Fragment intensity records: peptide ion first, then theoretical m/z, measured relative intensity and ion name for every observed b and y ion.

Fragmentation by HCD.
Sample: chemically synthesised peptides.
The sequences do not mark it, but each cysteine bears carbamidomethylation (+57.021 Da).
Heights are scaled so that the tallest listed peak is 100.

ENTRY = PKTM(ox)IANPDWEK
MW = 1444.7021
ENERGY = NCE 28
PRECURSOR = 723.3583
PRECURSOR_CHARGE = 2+
# Product m/z	int (%)	label
147.1128	36.0	y1
226.1550	93.0	b2
276.1554	28.0	y2
327.2027	21.0	b3
462.2347	75.0	y3
474.2381	17.0	b4
492.7446	7.0	b9(2+)
577.2617	7.0	y4
585.7842	10.0	b10(2+)
587.3221	26.0	b5
610.7844	14.0	y10(2+)
650.3055	24.0	b11(2+)
658.3593	23.0	b6
674.3144	86.0	y5
674.8319	53.0	y11(2+)
772.4022	38.0	b7
788.3574	38.0	y6
859.3945	66.0	y7
972.4785	29.0	y8
984.4819	54.0	b9
1119.5139	32.0	y9
1170.5612	21.0	b10
1220.5616	100.0	y10
1299.6038	30.0	b11

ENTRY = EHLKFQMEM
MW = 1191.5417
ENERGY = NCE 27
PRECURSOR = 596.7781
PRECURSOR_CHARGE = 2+
# Product m/z	int (%)	label
150.0583	58.4	y1
267.1088	100.0	b2
279.1009	24.7	y2
380.1928	42.8	b3
392.2110	10.4	b6(2+)
410.1414	29.9	y3
457.7313	28.6	b7(2+)
522.2526	67.5	b8(2+)
532.2568	52.0	y8(2+)
538.2000	7.8	y4
655.3562	10.4	b5
685.2684	6.5	y5
783.4148	33.8	b6
813.3633	55.9	y6
914.4553	39.0	b7
926.4474	90.9	y7
1043.4979	29.9	b8

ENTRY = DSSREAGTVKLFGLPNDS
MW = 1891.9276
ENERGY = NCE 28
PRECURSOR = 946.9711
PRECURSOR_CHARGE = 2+
# Product m/z	int (%)	label
432.1725	100.0	y4
545.2566	5.4	y5
602.2780	5.4	y6
646.2791	5.4	b6
731.3884	8.1	b14(2+)
749.3464	8.1	y7
779.9149	2.7	b15(2+)
804.3483	2.7	b8
836.9363	5.4	b16(2+)
862.4305	5.4	y8
889.4576	21.6	y17(2+)
894.4498	48.7	b17(2+)
903.4166	21.6	b9
990.5255	5.4	y9
1031.5116	13.5	b10
1144.5957	10.8	b11
1291.6641	8.1	b12
1461.7697	16.2	b14

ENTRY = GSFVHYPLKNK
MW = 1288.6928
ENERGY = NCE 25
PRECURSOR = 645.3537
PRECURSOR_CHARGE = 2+
# Product m/z	int (%)	label
147.1128	39.0	y1
261.1557	98.0	y2
292.1292	34.0	b3
389.2507	10.0	y3
391.1976	11.0	b4
450.2585	50.0	y7(2+)
499.7927	33.0	y8(2+)
528.2565	62.0	b5
572.3009	30.0	b10(2+)
573.3269	29.0	y9(2+)
599.3875	97.0	y5
691.3198	88.0	b6
762.4509	76.0	y6
899.5098	100.0	y7
901.4567	26.0	b8
1029.5516	36.0	b9

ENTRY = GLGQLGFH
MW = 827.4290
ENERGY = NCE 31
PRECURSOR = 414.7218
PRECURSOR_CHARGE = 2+
# Product m/z	int (%)	label
156.0768	100.0	y1
171.1128	32.0	b2
228.1343	5.0	b3
303.1452	24.0	y2
356.1928	7.0	b4
360.1666	44.0	y3
473.2507	43.0	y4
601.3093	2.0	y5
658.3307	56.0	y6

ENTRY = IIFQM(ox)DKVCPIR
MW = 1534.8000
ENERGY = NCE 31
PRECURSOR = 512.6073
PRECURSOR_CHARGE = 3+
# Product m/z	int (%)	label
175.1190	7.0	y1
227.1754	15.0	b2
385.2558	12.0	y3
386.7285	1.0	y6(2+)
444.2420	1.0	y7(2+)
517.7597	15.0	y8(2+)
545.2864	16.0	y4
581.7890	9.0	y9(2+)
644.3549	11.0	y5
655.3232	100.0	y10(2+)
711.8652	26.0	y11(2+)
772.4498	8.0	y6
887.4767	8.0	y7
1034.5122	8.0	y8

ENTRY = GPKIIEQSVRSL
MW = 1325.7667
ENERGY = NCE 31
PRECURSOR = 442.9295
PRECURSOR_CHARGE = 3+
# Product m/z	int (%)	label
132.1019	17.0	y1
155.0815	8.0	b2
219.1339	6.0	y2
237.6554	1.0	y4(2+)
281.1714	2.0	y5(2+)
283.1765	17.0	b3
319.6972	8.0	b6(2+)
375.2350	26.0	y3
396.2605	60.0	b4
474.3035	39.0	y4
509.3446	40.0	b5
561.3355	100.0	y5
635.3799	14.0	y11(2+)
638.3872	25.0	b6
689.3940	27.0	y6
818.4366	5.0	y7

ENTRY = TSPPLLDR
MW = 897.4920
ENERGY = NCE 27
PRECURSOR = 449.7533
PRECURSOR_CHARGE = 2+
# Product m/z	int (%)	label
175.1190	2.0	y1
189.0870	6.0	b2
307.1870	9.0	y5(2+)
355.7134	100.0	y6(2+)
403.2299	1.0	y3
516.3140	3.0	y4
613.3668	23.0	y5
710.4196	21.0	y6

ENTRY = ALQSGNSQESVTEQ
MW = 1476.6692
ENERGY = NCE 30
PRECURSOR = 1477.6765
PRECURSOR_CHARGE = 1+
# Product m/z	int (%)	label
147.0764	24.0	y1
185.1284	19.0	b2
276.1190	19.0	y2
313.1870	65.0	b3
377.1667	38.0	y3
400.2191	32.0	b4
457.2405	25.0	b5
476.2351	11.0	y4
563.2672	23.0	y5
571.2834	60.0	b6
658.3155	94.0	b7
692.3098	23.0	y6
786.3741	59.0	b8
820.3683	12.0	y7
907.4003	21.0	y8
915.4166	100.0	b9
1002.4487	54.0	b10
1101.5171	45.0	b11
1165.4967	12.0	y11
1202.5648	22.0	b12

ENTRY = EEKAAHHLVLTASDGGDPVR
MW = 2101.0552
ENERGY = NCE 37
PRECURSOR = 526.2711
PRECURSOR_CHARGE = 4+
# Product m/z	int (%)	label
175.1190	18.0	y1
186.1237	13.0	y3(2+)
243.6372	2.0	y4(2+)
259.0925	2.0	b2
274.1874	8.0	y2
371.2401	100.0	y3
402.1934	4.0	b7(2+)
458.7354	11.0	b8(2+)
486.2671	10.0	y4
508.2696	14.0	b9(2+)
529.2617	1.0	b5
543.2885	12.0	y5
564.8116	7.0	b10(2+)
600.3100	28.0	y6
615.3355	4.0	b11(2+)
650.8541	2.0	b12(2+)
666.3206	3.0	b6
715.3369	13.0	y7
802.3690	6.0	y8
803.3795	2.0	b7
916.4636	3.0	b8
1015.5320	3.0	b9
1128.6160	1.0	b10

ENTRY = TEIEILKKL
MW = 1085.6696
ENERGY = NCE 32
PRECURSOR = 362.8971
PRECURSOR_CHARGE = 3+
# Product m/z	int (%)	label
132.1019	13.0	y1
231.0975	52.0	b2
251.1916	5.0	y4(2+)
260.1969	100.0	y2
307.7336	7.0	y5(2+)
344.1816	11.0	b3
372.2549	12.0	y6(2+)
388.2918	77.0	y3
428.7969	13.0	y7(2+)
473.2242	6.0	b4
493.3182	2.0	y8(2+)
501.3759	55.0	y4
614.4600	42.0	y5
743.5026	54.0	y6

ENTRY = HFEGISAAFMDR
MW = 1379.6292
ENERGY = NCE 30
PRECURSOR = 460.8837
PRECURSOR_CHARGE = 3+
# Product m/z	int (%)	label
175.1190	44.0	y1
284.6310	10.0	y4(2+)
285.1346	33.0	b2
290.1459	14.0	y2
320.1496	2.0	y5(2+)
336.1610	7.0	b6(2+)
414.1772	6.0	b3
421.1864	63.0	y3
471.1987	40.0	b4
568.2548	100.0	y4
584.2827	30.0	b5
639.2919	75.0	y5
671.3148	19.0	b6
710.3290	22.0	y6
742.3519	23.0	b7
797.3610	17.0	y7
813.3890	8.0	b8

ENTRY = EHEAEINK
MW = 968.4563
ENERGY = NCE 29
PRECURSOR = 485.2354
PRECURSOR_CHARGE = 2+
# Product m/z	int (%)	label
147.1128	66.3	y1
261.1557	63.9	y2
267.1088	75.9	b2
374.2398	26.5	y3
420.7141	100.0	y7(2+)
574.3195	36.1	y5
596.2311	19.3	b5
703.3621	95.2	y6
709.3151	20.5	b6

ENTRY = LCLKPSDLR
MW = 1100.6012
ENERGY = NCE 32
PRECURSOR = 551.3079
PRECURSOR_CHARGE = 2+
# Product m/z	int (%)	label
175.1190	16.0	y1
274.1220	56.0	b2
288.2030	100.0	y2
358.2085	4.0	y6(2+)
387.2061	13.0	b3
403.2299	1.0	y3
414.7505	2.0	y7(2+)
490.2620	3.0	y4
494.7658	27.0	y8(2+)
515.3010	3.0	b4
587.3148	92.0	y5
612.3538	1.0	b5
715.4097	30.0	y6
814.4128	24.0	b7
828.4938	40.0	y7
927.4968	1.0	b8
988.5244	2.0	y8